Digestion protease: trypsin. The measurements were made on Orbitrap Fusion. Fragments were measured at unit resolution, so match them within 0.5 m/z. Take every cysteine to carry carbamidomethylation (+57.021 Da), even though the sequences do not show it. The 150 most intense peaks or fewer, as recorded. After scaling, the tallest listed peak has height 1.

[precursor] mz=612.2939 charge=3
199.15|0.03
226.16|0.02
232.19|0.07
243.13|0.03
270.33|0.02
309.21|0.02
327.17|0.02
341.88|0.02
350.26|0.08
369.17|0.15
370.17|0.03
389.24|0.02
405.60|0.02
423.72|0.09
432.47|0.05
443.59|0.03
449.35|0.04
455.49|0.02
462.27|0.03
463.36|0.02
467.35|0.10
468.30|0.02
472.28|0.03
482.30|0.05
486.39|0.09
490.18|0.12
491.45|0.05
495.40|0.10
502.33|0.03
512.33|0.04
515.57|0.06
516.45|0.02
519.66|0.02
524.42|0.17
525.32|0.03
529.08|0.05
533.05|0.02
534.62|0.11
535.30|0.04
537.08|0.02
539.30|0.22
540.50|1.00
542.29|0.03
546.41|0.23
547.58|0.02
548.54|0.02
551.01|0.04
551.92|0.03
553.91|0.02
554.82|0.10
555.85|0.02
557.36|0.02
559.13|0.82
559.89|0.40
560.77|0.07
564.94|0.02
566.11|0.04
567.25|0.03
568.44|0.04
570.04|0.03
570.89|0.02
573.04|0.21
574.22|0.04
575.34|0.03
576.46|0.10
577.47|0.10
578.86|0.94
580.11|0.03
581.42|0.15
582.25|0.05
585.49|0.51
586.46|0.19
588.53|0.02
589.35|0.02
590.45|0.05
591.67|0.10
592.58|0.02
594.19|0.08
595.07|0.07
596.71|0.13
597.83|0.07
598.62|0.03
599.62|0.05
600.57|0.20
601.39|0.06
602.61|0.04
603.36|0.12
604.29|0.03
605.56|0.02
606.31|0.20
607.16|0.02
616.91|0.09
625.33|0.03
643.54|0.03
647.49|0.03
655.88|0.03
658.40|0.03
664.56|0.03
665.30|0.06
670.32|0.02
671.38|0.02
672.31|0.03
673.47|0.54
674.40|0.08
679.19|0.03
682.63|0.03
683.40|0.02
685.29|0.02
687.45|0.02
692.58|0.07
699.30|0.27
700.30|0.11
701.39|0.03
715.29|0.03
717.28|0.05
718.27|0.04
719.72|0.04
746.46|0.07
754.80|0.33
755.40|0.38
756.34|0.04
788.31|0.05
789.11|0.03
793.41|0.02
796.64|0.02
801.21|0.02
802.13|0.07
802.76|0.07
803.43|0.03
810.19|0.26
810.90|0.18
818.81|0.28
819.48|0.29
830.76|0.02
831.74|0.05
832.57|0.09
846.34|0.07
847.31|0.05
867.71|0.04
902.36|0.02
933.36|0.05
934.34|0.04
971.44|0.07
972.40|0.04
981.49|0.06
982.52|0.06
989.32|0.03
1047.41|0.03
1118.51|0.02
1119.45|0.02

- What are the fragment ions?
  232.19 is y(2) +GR, 369.17 is y(3) +H, 482.30 is y(4) +L, 539.30 is y(5) +G, 699.30 is y(6) +C, 846.34 is y(7) +F, 423.72 is y(7)++, 933.36 is y(8) +S, 467.35 is y(8)++, 1047.41 is y(9) +N, 524.42 is y(9)++, 616.91 is y(11)++ +NA, 673.47 is y(12)++ +L, 754.80 is y(13)++ +Y, 818.81 is y(14)++ +Q, 546.41 is y(14)+++, 578.86 is y(15)+++ +P, 199.15 is b(2) +TP, 327.17 is b(3) +Q, 490.18 is b(4) +Y, 603.36 is b(5) +L, 717.28 is b(6) +N, 788.31 is b(7) +A, 902.36 is b(8) +N, 495.40 is b(9)++ +S, 486.39 is b(9)-H2O++, 606.31 is prec-H2O+++, 370.17 is y(3) isotope, 604.29 is b(5) isotope, 934.34 is y(8) isotope

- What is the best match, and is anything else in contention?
  * TPQYLNANSFCGLHGR | confident, 99%

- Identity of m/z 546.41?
  The ion y(14)+++ gives the peak at m/z 546.41; it corresponds to the last 14 residues (QYLNANSFCGLHGR), charge 3+.

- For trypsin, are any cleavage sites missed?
  None were missed.